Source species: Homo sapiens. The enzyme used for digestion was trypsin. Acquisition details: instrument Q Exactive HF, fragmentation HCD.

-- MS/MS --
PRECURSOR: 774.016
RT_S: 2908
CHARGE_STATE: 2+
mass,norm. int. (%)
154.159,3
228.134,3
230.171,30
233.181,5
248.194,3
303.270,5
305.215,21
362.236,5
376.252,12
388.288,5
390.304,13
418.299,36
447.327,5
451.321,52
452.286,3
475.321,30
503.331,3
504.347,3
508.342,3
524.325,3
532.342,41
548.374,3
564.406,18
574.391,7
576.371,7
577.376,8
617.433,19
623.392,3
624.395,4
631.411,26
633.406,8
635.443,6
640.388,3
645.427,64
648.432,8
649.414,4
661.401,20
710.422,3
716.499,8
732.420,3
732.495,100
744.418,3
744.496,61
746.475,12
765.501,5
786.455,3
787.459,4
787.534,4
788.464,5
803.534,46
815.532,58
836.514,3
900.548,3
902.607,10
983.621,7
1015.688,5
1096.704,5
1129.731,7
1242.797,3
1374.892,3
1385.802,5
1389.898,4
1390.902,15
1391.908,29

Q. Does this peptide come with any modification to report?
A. Yes (a TMTpro tag on the N-terminus and a TMTpro tag on K9).

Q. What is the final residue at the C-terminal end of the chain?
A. K, lysine.

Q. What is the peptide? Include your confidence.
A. [+304.2071]-LNLVAPAIK[+304.2071], 0.99

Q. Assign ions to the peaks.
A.
228.134  int NL
305.215  cleaved tag
390.304  a1+
418.299  b1+
451.321  y1+
504.347  a2+
508.342  y7++
532.342  b2+
564.406  y2+
617.433  a3+
635.443  y3+
645.427  b3+
716.499  a4+
732.495  y4+
744.496  b4+
765.501  precursor-NH3++
787.534  a5+
803.534  y5+
815.532  b5+
902.607  y6+
983.621  b7+
1015.688  y7+
1096.704  b8+
1129.731  y8+

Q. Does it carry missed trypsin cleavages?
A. No missed cleavages.